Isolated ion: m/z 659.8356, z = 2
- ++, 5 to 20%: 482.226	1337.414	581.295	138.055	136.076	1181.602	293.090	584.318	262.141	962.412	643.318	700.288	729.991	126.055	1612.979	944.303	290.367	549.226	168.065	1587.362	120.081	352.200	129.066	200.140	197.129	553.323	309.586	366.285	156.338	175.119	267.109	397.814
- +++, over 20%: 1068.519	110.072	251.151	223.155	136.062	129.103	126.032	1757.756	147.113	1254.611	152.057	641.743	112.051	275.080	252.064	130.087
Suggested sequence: HLTTGEVVGYDK
Est. probability: 0.99
Chemical formula: C58H91N15O20
Theoretical neutral mass: 1317.6565 Da
Intensity explained: 49%
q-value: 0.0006
Taxon: Exaiptasia diaphana
Order not shown by the fragments: T4-V7, G9-Y10
Matched peaks: Imm-H = 110.072; y1-18 = 129.103; y1-17 = 130.087; Imm-Y = 136.076; y1 = 147.113; a2 = 223.155; b2 = 251.151; y2 = 262.141; b3 = 352.200; y4 = 482.226; y5 = 581.295; y10 = 1068.519; y11 = 1181.602

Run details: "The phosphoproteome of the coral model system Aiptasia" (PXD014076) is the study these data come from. organism=Exaiptasia diaphana. Peptides were generated by digestion with trypsin. Fragment m/z values are singly charged equivalents where a charge could be assigned, and as recorded otherwise.